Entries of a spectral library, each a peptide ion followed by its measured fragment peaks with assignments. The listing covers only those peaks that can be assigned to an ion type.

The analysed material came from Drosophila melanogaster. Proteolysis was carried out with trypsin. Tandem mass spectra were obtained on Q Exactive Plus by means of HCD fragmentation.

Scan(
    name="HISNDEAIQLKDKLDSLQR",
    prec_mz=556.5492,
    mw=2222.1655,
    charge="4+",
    MZ=[173.129, 175.119, 201.124, 223.156, 242.150, 251.150, 303.177, 348.651, 452.225, 503.294, 509.967, 551.815, 552.047, 567.253, 608.356, 618.321, 658.349, 663.381, 663.875, 672.386, 696.296, 728.929, 731.406, 749.322, 764.447, 767.333, 828.974, 829.471, 859.501, 880.414, 974.526, 987.018],
    y=[999, 255, 589, 569, 85, 385, 101, 135, 117, 546, 122, 388, 98, 561, 503, 483, 287, 424, 715, 429, 483, 556, 312, 107, 354, 941, 99, 120, 170, 210, 240, 130],
    annotation=["int(IS-28)", "y1", "int(IS)", "a2", "int(IQ)", "b2", "y2", "b6^2", "b4", "y4", "y13^3", "y9^2", "prec-18^4", "b5", "y10^2", "y5", "y17^3", "y11-18^2", "y11-17^2", "y11^2", "b6", "y12^2", "y6", "b7-18", "y13^2", "b7", "y14^2", "y14^2 iso1", "y7", "b8", "y8", "y17^2"]
)
Assignment confidence: 0.99

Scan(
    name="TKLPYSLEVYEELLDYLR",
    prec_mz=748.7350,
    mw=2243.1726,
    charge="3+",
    MZ=[173.128, 175.119, 201.123, 215.139, 229.118, 230.150, 233.129, 243.134, 259.093, 261.124, 265.118, 288.203, 293.113, 325.224, 330.144, 330.166, 343.234, 348.155, 392.182, 422.156, 451.267, 461.239, 466.758, 516.291, 566.294, 590.282, 603.351, 662.345, 679.378, 689.351, 690.381, 726.865, 792.461, 803.468, 903.490, 914.505, 921.504, 932.509, 1013.567, 1031.577, 1050.546, 1194.644, 1213.609, 1312.677, 1323.685, 1452.725],
    y=[44, 164, 85, 35, 37, 196, 90, 59, 79, 60, 103, 116, 171, 61, 40, 37, 118, 52, 61, 114, 468, 47, 78, 50, 838, 128, 48, 45, 999, 116, 38, 38, 517, 105, 73, 44, 561, 281, 65, 340, 509, 92, 422, 97, 73, 159],
    annotation=["int(SL-28)", "y1", "int(SL)", "int(LE-28)", "int(EV)", "b2", "int(PY-28)", "int(LE)", "int(EE)", "int(PY)", "int(YE-28)", "y2", "int(YE)", "b3-18", "int(PYS-18)", "int(SLE)", "b3", "int(PYS)", "int(EVY)", "int(YEE)", "y3", "int(LPYS)", "b8^2", "b9^2", "y4", "int(PYSLE)", "b5", "b11^2", "y5", "int(PYSLEV)", "b6", "b12^2", "y6", "b7", "y7-18", "b8-18", "y7", "b8", "b9-18", "b9", "y8", "b10", "y9", "y10", "b11", "b12"]
)
Assignment confidence: 0.99

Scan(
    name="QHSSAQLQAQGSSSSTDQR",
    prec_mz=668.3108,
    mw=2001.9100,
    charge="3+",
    MZ=[175.119, 200.103, 242.150, 249.099, 266.125, 303.178, 313.186, 320.145, 368.175, 376.687, 418.205, 431.712, 432.206, 440.718, 441.247, 467.231, 476.236, 494.200, 511.224, 517.729, 519.251, 531.753, 559.773, 560.270, 606.283, 617.277, 621.276, 622.258, 639.285, 693.317, 734.360, 735.343, 752.369, 780.347, 862.417, 863.402, 867.380, 880.424, 906.394, 924.401, 933.452, 934.441, 951.465, 1035.436, 1052.460, 1105.489, 1123.498],
    y=[42, 150, 176, 53, 52, 401, 37, 111, 42, 206, 39, 48, 88, 192, 39, 67, 117, 43, 107, 79, 110, 42, 55, 56, 135, 64, 99, 147, 482, 224, 66, 78, 203, 296, 59, 91, 247, 159, 35, 999, 45, 64, 78, 100, 272, 41, 317],
    annotation=["y1", "int(AQ)", "int(QL)", "b2-17", "b2", "y2", "int(AQL)", "b6^2", "b7-17^2", "b7^2", "y3", "b8-18^2", "b8-17^2", "b8^2", "int(AQLQ)", "b9-18^2", "b9^2", "b5-17", "b5", "y10-18^2", "y4", "b10-17^2", "b11-18^2", "b11-18^2 iso1", "y5", "y12-18^2", "b6-18", "b6-17", "b6", "y6", "b7-18", "b7-17", "b7", "y7", "b8-18", "b8-17", "y8", "b8", "y9-18", "y9", "b9-18", "b9-17", "b9", "y10-17", "y10", "y11-18", "y11"]
)
Assignment confidence: 0.99

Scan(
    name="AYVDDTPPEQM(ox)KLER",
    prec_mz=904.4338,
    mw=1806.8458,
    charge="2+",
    MZ=[136.075, 175.119, 207.113, 235.108, 304.161, 330.129, 332.107, 334.176, 417.246, 431.177, 449.204, 540.295, 564.229, 572.296, 590.818, 622.820, 647.268, 665.276, 737.844, 787.380, 872.430, 895.423, 982.539, 1046.533, 1079.588, 1143.582, 1180.633, 1244.633, 1359.657, 1410.679, 1411.686, 1457.670, 1474.683],
    y=[130, 150, 267, 514, 79, 54, 52, 134, 62, 59, 78, 116, 92, 708, 79, 306, 141, 215, 116, 154, 569, 257, 83, 169, 336, 999, 91, 142, 109, 57, 57, 57, 183],
    annotation=["Y immonium", "y1", "a2", "b2", "y2", "int(VDD)", "int(DDT)", "b3", "y3", "int(VDDT)", "b4", "y9-64^2", "b5", "y9^2", "y10-64^2", "y10^2", "b6-18", "b6", "y12^2", "y13^2", "prec-64^2", "prec-18^2", "y8-64", "y8", "y9-64", "y9", "y10-64", "y10", "y11", "y12-64", "y12-64 iso1", "y12-17", "y12"]
)
Assignment confidence: 0.99